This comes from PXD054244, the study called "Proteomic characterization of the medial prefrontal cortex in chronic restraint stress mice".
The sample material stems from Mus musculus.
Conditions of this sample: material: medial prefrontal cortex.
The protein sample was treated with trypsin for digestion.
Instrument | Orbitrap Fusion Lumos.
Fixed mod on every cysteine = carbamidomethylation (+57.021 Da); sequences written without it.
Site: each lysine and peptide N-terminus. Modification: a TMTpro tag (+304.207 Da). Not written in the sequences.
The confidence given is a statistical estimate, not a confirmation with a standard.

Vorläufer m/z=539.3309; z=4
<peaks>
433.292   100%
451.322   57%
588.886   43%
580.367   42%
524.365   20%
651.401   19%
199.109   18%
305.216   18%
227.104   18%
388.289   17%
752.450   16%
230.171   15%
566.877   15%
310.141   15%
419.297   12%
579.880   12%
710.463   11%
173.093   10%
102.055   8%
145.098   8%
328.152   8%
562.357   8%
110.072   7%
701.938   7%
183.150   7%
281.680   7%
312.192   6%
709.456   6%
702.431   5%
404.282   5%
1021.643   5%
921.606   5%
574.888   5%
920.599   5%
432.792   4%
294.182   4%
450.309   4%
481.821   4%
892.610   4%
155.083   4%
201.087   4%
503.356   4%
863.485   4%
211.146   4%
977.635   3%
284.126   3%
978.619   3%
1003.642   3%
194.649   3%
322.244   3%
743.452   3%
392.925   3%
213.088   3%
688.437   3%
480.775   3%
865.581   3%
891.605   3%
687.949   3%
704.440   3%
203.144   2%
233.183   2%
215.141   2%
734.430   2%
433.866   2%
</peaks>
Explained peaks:
mz,ion
451.322,y1
580.367,y2
651.401,y3
752.450,y4
865.581,b2
433.292,b2++
481.821,b3++
588.886,b5++
701.938,b7++
562.357,y2-H2O
281.680,y2-H2O++
863.485,y5-H2O
480.775,y6-H2O++
579.880,b5-H2O++
743.452,b8-H2O++
145.098,TA-CO internal
155.083,TA-H2O internal
173.093,TA internal
183.150,PI-CO internal
199.109,TP internal
201.087,AE internal
211.146,PI internal
215.141,IT internal
227.104,PE internal
294.182,PIT-H2O internal
310.141,TPE-H2O internal
312.192,PIT internal
328.152,TPE internal
102.055,immonium E
305.216,cleaved tag
Suggested sequence: QKPITPETAEK 0.99
Modified residues: only the fixed ones
Calculated mass: 2153.2878 Da
Precursor error: +3.1 ppm
Intensity explained: 70%
Bonds covered: 7 of 10
Precursor neutral mass: 2153.294 Da